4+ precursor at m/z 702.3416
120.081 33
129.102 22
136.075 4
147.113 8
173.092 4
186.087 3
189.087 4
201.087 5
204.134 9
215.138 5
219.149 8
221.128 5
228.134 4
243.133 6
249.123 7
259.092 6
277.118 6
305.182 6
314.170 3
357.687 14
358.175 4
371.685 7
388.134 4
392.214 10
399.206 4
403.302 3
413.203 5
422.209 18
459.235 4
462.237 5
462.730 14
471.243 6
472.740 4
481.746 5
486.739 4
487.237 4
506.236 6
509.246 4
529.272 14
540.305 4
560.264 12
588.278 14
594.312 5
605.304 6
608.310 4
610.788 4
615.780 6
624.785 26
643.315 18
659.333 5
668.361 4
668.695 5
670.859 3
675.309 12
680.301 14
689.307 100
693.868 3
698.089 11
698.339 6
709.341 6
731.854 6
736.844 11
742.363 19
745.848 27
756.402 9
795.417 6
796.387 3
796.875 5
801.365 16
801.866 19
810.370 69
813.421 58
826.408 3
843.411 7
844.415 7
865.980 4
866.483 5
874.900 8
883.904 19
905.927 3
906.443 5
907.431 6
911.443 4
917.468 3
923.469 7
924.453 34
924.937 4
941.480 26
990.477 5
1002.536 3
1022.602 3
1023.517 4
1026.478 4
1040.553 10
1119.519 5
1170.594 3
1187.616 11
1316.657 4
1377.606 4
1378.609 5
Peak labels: 147.11: y1 +K, 204.13: y2 +G, 305.18: y3 +T, 392.21: y4 +S, 529.27: y5 +H, 643.32: y6 +N, 756.40: y7 +L, 813.42: y8 +G, 941.48: y9 +Q, 471.24: y9^2+, 1040.55: y10 +V, 1187.62: y11 +F, 594.31: y11^2+, 1316.66: y12 +E, 844.42: y15^2+ +EEI, 506.24: b4, 605.30: b5 +V, 742.36: b6 +H, 371.69: b6^2+, 843.41: b7 +T, 422.21: b7^2+, 990.48: b8 +F, 1119.52: b9 +E, 560.26: b9^2+, 624.79: b10^2+ +E, 1377.61: b11 +E, 689.31: b11^2+, 745.85: b12^2+ +I, 810.37: b13^2+ +E, 883.90: b14^2+ +F, 129.10: y1-H2O, 795.42: y8-H2O, 796.39: y8-NH3, 923.47: y9-H2O, 924.45: y9-NH3, 462.24: y9-H2O^2+, 462.73: y9-NH3^2+, 1023.52: y10-NH3, 1170.59: y11-NH3, 588.28: b5-NH3, 413.20: b7-H2O^2+, 486.74: b8-H2O^2+, 615.78: b10-H2O^2+, 680.30: b11-H2O^2+, 736.84: b12-H2O^2+, 801.37: b13-H2O^2+, 874.90: b14-H2O^2+, 698.09: p-NH3^4+, 186.09: QG internal, 189.09: ST internal, 215.14: EI-CO internal, 221.13: TF-CO internal, 228.13: VQ internal, 243.13: EI internal, 249.12: TF internal, 259.09: EE internal, 277.12: FE internal, 388.13: EEE internal, 540.31: FRVH internal, 120.08: immonium F, 487.24: b8-H2O^2+ M+1, 698.34: p-NH3^4+ M+1, 801.87: b13-H2O^2+ M+1, 1378.61: b11 M+1
Candidate: SDFRVHTFEEEIEFVQGLNHSTGK - near certain
PTMs: none; Formula: C124H184N34O41; Monoisotopic mass: 2805.3358 Da; Precursor error: +0.5 ppm; Share of listed intensity explained: 83%; Bonds covered: 20 of 23; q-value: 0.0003; Protein match: Glycerophosphodiester phosphodiesterase, periplasmic (glpQ, P09394); Species: Escherichia coli; Observed mass: 2805.337 Da; Order taken from the database: S1-R4

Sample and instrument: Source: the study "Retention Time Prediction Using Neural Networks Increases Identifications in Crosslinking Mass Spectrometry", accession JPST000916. Taxonomy: Escherichia coli. E. coli K-12 lysate SEC-fractionated, crosslinked with DSS, pooled, reduced/alkylated, LysC/trypsin digested, SCX and hSAX fractionated; nano-RP C18 50 cm LC, Q Exactive HF (or Fusion Lumos), top10 stepped-HCD, precursors z=3-6. Conditions of this sample: material: Fanconi anaemia monoubiquitin ligase complex; extract: SCX fractionation; fraction: SCX 25 to 28. Enzymatic digestion was performed using trypsin.